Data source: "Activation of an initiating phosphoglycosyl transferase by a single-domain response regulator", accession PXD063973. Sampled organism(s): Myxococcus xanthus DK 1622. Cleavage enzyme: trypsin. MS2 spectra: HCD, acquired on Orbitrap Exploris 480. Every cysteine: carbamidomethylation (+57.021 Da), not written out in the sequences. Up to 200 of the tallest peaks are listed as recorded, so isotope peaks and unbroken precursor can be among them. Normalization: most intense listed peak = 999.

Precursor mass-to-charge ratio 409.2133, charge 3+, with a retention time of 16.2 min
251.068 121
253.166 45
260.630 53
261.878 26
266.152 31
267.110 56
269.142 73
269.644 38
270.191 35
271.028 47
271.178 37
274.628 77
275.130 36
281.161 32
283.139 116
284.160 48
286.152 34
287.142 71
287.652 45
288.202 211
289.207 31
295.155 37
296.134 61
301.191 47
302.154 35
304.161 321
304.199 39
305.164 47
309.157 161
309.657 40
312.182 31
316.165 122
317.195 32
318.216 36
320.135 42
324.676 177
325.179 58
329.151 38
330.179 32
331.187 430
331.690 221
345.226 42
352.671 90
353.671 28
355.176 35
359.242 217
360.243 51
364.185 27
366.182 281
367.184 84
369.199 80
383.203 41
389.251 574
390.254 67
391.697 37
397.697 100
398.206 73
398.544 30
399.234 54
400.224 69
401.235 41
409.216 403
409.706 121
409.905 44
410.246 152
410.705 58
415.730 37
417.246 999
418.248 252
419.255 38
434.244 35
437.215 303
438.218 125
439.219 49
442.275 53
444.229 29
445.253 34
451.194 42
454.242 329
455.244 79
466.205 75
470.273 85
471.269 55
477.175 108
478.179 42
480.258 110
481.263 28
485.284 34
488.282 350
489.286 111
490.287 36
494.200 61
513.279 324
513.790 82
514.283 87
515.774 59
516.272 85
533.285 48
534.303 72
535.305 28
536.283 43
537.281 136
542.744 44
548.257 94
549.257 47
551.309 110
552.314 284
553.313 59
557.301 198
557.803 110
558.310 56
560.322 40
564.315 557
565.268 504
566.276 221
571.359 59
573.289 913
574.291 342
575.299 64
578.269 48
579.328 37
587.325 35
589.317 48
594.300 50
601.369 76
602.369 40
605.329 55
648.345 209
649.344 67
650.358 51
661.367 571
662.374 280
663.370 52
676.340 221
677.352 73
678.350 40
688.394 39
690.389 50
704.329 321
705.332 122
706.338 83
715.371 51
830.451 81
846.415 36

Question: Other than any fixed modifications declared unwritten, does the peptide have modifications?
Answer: No, none.

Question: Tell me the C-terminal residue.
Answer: R, arginine.

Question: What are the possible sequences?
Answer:
1) VHEAQPFLER | 0.90

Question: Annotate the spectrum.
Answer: 417.246 y(3), 661.367 y(5), 564.315 y(4), 565.268 b(5), 331.187 y(5)^2, 409.216 p^3, 304.161 y(2), 437.215 b(4), 366.182 b(3), 662.374 y(5) iso1, 418.248 y(3) iso1, 331.690 y(5)^2 iso1, 566.276 b(5) iso1, 537.281 a(5), 438.218 b(4) iso1, 283.139 b(5)^2, 367.184 b(3) iso1, 274.628 b(5)-17^2, 466.205 internal HEAQ, 400.224 y(3)-17, 399.234 y(3)-18, 439.219 b(4) iso2, 305.164 y(2) iso1, 419.255 y(3) iso2, 275.130 b(5)-17^2 iso1, 286.152 y(2)-18
Further peaks fit a co-eluting peptide: LMGFGHR (2+), giving 302.154 b(3), 369.199 y(3), 573.289 y(5), 704.329 y(6)